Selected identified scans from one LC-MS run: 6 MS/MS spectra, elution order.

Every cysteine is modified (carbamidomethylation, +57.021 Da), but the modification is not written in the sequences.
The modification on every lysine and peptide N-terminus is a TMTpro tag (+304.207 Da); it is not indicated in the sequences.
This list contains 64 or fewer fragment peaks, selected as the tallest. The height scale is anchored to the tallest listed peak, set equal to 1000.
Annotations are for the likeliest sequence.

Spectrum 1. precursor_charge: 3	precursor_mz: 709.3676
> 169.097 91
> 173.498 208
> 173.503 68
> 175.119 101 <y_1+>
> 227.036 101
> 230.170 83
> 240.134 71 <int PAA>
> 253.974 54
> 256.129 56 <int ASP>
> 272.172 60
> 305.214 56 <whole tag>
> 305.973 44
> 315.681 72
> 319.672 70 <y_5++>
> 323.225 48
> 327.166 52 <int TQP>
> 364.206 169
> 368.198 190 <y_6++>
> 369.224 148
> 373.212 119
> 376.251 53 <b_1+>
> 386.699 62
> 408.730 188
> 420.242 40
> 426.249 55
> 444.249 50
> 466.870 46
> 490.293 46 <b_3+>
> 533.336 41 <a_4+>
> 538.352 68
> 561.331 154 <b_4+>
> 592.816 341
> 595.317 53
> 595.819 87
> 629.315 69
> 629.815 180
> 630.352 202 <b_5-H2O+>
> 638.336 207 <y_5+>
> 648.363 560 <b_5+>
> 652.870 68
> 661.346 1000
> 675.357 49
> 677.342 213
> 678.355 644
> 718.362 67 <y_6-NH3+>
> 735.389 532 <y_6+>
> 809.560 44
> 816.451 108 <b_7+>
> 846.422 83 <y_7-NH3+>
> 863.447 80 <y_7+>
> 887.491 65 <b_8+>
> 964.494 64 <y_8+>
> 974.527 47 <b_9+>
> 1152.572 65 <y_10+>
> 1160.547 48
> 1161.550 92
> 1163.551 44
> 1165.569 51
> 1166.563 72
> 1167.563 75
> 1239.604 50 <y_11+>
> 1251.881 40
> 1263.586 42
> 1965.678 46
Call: AGGASPAASSTTQPPTQHR
Estimated probability: 0.99
Elemental formula: C82[13C]7H145N27[15N]2O31
Backbone bonds with an ion: 12 of 18
From protein: Interferon regulatory factor 2 binding protein 1 (Irf2bp1, D4AAZ8)

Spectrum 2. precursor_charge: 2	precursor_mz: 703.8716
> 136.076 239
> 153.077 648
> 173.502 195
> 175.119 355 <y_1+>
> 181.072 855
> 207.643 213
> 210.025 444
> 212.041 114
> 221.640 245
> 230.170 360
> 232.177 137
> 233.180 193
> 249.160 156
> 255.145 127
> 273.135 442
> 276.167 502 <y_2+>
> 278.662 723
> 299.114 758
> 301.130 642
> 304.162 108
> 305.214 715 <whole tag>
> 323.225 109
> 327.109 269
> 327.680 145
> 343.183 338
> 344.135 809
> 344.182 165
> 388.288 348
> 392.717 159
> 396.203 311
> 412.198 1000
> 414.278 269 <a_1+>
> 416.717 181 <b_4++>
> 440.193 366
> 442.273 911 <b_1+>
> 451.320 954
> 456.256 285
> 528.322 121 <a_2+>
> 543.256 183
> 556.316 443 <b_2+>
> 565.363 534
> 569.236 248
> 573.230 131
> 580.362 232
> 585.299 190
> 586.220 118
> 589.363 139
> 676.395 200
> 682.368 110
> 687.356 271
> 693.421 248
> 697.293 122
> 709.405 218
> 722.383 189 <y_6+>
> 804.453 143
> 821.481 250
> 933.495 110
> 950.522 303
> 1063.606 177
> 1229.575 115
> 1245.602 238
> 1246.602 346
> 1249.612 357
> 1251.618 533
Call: HNEFIGETR
Estimated probability: 0.90
Elemental formula: C55[13C]7H96N16[15N]2O19
Backbone bonds with an ion: 6 of 8

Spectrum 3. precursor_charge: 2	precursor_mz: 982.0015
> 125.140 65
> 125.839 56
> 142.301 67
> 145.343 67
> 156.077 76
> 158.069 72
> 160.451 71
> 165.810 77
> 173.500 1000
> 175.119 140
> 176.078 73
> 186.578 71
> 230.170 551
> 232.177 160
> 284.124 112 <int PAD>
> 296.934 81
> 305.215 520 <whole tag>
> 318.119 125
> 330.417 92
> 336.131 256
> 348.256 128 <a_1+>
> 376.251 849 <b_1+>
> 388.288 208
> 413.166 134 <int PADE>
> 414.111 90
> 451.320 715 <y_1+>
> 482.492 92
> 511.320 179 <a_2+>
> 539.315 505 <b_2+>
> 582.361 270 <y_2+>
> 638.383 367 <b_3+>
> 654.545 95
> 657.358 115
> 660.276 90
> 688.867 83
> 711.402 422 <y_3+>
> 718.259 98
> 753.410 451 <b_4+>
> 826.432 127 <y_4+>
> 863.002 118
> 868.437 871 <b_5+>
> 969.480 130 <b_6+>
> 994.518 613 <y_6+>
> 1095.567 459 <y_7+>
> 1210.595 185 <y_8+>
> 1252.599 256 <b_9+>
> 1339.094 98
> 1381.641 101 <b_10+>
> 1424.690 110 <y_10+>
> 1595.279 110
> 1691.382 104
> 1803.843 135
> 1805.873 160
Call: AYVDDTPADEMK
Estimated probability: 0.99
Elemental formula: C73[13C]14H137N15[15N]4O29S
Backbone bonds with an ion: 10 of 11

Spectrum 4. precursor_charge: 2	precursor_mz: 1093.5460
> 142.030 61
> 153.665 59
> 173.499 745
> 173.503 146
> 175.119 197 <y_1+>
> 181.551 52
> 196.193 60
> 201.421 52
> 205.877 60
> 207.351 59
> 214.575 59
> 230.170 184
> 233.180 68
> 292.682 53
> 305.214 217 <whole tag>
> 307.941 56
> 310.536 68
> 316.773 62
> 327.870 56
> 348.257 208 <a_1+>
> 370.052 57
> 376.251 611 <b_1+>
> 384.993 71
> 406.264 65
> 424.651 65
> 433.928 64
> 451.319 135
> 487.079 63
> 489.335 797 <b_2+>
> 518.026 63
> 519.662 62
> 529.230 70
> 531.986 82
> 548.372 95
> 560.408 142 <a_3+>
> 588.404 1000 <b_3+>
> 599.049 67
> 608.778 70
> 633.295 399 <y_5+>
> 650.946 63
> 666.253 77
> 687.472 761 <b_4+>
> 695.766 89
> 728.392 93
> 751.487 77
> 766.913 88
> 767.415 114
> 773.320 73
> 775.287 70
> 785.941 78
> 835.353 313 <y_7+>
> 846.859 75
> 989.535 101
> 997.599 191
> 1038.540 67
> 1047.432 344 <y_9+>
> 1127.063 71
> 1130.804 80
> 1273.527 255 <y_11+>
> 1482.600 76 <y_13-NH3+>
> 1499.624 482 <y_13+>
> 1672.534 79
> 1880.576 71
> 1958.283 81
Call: ALVVPEPEPDSDSNQER
Estimated probability: 0.99
Elemental formula: C86[13C]7H149N23[15N]2O35
Backbone bonds with an ion: 9 of 16

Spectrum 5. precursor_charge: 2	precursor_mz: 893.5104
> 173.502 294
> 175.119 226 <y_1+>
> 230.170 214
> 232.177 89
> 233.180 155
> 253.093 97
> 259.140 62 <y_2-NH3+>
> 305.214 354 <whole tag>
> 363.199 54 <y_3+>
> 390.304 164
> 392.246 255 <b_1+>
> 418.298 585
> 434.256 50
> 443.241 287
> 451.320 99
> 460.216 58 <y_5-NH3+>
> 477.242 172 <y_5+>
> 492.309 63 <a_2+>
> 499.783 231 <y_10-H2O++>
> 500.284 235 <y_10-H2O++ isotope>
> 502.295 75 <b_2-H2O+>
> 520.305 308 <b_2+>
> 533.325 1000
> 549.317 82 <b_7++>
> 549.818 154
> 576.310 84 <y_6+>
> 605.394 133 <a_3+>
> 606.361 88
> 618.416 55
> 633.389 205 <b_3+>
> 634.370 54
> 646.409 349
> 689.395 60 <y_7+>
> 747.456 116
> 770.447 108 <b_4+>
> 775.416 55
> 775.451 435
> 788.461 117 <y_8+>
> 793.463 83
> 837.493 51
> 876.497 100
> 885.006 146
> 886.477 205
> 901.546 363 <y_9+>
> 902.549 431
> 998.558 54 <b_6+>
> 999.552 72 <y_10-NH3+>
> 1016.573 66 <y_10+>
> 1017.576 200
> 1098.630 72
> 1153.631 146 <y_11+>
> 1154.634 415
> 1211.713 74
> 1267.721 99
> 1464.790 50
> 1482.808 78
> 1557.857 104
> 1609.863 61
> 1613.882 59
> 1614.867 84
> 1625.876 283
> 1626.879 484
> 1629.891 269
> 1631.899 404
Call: SQIHDIVLVGGSTR
Estimated probability: 0.99
Elemental formula: C71[13C]7H133N21[15N]2O24
Backbone bonds with an ion: 11 of 13

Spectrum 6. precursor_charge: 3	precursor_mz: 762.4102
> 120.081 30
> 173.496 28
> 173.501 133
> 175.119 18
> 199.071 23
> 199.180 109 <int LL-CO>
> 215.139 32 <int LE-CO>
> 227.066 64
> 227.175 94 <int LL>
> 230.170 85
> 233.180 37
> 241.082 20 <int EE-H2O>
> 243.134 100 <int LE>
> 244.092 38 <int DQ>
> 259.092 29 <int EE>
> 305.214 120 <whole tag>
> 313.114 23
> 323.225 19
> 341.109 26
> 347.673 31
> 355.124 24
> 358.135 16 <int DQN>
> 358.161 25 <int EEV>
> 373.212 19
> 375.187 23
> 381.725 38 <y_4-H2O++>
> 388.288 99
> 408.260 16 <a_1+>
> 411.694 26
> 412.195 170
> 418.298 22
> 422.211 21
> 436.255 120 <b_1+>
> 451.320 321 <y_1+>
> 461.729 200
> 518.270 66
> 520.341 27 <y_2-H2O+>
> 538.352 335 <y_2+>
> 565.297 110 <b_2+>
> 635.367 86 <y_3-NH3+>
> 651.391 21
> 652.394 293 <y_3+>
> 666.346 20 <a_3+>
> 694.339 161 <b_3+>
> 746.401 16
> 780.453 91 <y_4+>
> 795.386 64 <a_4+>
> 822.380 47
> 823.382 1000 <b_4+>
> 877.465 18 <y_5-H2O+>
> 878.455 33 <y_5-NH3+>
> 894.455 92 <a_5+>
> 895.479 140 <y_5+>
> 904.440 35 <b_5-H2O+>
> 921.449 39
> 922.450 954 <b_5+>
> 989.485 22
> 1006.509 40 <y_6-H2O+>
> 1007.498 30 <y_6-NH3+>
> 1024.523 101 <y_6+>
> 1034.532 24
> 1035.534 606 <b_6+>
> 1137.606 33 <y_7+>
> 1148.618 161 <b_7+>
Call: MEEEVLLLEDQNSK
Estimated probability: 0.99
Elemental formula: C86[13C]14H167N19[15N]4O34S
Backbone bonds with an ion: 13 of 13
From protein: Myosin-10 (Myh10, Q9JLT0)

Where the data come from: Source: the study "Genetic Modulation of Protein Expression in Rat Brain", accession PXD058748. The sample under study is from Rattus norvegicus. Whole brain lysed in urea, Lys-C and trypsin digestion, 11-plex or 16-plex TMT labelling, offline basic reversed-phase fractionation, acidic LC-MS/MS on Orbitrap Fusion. Conditions of this sample: material: whole brain. Cleavage enzyme: trypsin. Instrument = Orbitrap Fusion; fragmentation = HCD.